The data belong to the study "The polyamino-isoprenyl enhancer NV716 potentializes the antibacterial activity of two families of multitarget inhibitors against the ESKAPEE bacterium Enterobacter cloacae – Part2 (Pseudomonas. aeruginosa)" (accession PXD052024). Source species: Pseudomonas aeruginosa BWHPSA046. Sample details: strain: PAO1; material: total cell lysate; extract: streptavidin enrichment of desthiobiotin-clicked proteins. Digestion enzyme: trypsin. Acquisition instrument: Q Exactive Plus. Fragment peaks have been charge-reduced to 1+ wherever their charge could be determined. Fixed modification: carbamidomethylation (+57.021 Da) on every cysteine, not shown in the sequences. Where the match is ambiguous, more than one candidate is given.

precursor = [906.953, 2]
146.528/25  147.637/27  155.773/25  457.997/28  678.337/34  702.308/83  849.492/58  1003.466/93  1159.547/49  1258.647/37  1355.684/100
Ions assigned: 702.308 y6 | 1003.466 y9 +TSL | 1159.547 y11 +GV | 1258.647 y12 +V | 1355.684 y13 +P | 678.337 y13²⁺
Potential peptides:
#1 LAADSPVGVTSLPDDAER | 90%
PTMs: none; Elemental formula: C76H125N21O30; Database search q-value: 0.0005; Species: Pseudomonas aeruginosa